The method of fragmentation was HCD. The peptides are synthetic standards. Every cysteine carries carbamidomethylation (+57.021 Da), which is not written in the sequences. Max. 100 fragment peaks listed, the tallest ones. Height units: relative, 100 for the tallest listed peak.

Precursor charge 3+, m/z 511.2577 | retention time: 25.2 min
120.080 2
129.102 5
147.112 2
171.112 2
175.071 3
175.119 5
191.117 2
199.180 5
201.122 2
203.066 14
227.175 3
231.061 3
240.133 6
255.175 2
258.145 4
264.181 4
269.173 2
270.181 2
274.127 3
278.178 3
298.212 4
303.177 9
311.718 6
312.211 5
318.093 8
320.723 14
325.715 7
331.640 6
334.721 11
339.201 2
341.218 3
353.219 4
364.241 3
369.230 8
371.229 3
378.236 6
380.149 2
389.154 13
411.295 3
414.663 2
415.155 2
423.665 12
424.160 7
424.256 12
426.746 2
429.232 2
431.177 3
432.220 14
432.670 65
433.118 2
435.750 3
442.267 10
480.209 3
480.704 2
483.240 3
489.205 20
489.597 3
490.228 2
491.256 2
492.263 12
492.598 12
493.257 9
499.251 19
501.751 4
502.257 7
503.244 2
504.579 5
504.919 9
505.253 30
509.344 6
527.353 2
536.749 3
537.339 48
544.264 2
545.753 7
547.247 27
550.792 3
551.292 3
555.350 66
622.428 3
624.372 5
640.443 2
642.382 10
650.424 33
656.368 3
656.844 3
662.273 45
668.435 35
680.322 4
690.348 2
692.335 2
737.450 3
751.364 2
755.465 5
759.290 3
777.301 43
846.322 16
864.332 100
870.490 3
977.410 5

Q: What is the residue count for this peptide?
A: Length: 13 residues.

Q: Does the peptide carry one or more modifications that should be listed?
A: No modification to report.

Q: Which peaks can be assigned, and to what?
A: 175.119 [y1 +R] | 303.177 [y2 +Q] | 432.220 [y3 +E] | 547.247 [y4 +D] | 274.127 [y4++] | 662.273 [y5 +D] | 331.640 [y5++] | 777.301 [y6 +D] | 389.154 [y6++] | 864.332 [y7 +S] | 432.670 [y7++] | 977.410 [y8 +I] | 545.753 [y9++ +L] | 258.145 [b2 +EK] | 442.267 [b4 +AI] | 555.350 [b5 +L] | 278.178 [b5++] | 668.435 [b6 +I] | 334.721 [b6++] | 755.465 [b7 +S] | 378.236 [b7++] | 870.490 [b8 +D] | 435.750 [b8++] | 759.290 [y6-H2O] | 380.149 [y6-H2O++] | 846.322 [y7-H2O] | 423.665 [y7-H2O++] | 424.160 [y7-NH3++] | 480.209 [y8-H2O++] | 536.749 [y9-H2O++] | 240.133 [b2-H2O] | 424.256 [b4-H2O] | 537.339 [b5-H2O] | 269.173 [b5-H2O++] | 650.424 [b6-H2O] | 325.715 [b6-H2O++] | 737.450 [b7-H2O] | 369.230 [b7-H2O++] | 426.746 [b8-H2O++] | 527.353 [a5] | 640.443 [a6] | 505.253 [precursor-H2O+++] | 175.071 [int. SD-CO] | 199.180 [int. IL-CO] | 201.122 [int. IS] | 203.066 [int. SD] | 227.175 [int. IL] | 231.061 [int. DD] | 298.212 [int. AIL] | 318.093 [int. SDD] | 411.295 [int. AILI] | 429.232 [int. LISD] | 431.177 [int. ISDD] | 433.118 [int. SDDD]

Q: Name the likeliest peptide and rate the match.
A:
- EKAILISDDDEQR | 95%

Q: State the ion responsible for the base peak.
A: Ion y7 is the peak at m/z 864.332: the last 7 residues (SDDDEQR), charge 1+.